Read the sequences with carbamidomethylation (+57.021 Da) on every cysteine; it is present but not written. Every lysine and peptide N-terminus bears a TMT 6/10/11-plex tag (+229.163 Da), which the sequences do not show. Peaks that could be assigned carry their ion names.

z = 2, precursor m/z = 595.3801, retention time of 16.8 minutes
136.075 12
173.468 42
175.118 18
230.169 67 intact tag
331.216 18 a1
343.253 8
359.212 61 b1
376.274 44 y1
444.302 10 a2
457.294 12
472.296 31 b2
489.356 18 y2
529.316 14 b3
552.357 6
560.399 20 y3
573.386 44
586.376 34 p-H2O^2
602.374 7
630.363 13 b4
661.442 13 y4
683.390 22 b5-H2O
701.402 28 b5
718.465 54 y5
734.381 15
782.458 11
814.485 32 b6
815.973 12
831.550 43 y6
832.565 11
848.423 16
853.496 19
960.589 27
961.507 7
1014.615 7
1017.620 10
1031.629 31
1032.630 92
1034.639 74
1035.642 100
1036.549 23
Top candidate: EIGTAIK
Assignment confidence: confident
Lower-ranked matches: n/a
PTMs: only the fixed ones | Molecular formula: C48[13C]8H98N10[15N]2O15 | Theoretical neutral mass: 1188.7484 Da | Mass error: -2.3 ppm | Matched intensity: 46% | Backbone bonds with an ion: 6 of 6 | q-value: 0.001 | Protein: aldehyde dehydrogenase (NAD(+)) (CTHT_0031090, G0S486) | Protein positions: 85-91 | Protein's organism: Chaetomium thermophilum

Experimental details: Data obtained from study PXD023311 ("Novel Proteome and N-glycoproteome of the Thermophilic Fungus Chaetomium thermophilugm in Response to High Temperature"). Organism: Thermochaetoides thermophila. Sample conditions: strain: CGMCC 3.17990; material: mycelium; medium: CCM medium; time: 3 days growth; temperature: 30, 50 and 55 °C mixed in one TMT set; fraction: 5. Proteins were cut into peptides with trypsin. Instrument: Q Exactive Plus (fragmentation by HCD).